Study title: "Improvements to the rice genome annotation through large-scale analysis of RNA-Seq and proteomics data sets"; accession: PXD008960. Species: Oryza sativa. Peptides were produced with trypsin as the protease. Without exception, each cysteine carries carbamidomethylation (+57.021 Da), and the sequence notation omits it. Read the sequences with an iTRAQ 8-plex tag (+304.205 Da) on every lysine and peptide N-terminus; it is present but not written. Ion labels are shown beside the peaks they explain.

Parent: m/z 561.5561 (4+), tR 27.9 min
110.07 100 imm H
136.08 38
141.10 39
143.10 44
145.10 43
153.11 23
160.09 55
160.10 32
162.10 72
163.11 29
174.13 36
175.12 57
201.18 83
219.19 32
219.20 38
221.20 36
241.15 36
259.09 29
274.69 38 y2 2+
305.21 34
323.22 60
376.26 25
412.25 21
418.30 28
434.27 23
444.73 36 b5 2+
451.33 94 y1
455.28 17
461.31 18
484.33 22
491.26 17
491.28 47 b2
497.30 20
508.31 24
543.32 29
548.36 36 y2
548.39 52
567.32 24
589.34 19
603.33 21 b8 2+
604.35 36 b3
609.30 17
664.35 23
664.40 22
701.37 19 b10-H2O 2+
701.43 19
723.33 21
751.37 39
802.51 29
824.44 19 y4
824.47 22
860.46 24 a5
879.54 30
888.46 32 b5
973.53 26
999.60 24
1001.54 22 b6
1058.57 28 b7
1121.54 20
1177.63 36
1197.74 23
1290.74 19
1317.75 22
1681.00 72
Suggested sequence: EGLM[Oxidation]HIGFITM[Oxidation]EPK
Estimated probability: 95%
Theoretical neutral mass: 2242.1951 Da; Matched intensity: 25%; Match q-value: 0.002; From protein: Cupin type-1 domain-containing protein (OsJ_10753, A0A8J8YE16); Taxon: Oryza sativa; Precursor neutral mass: 2242.195 Da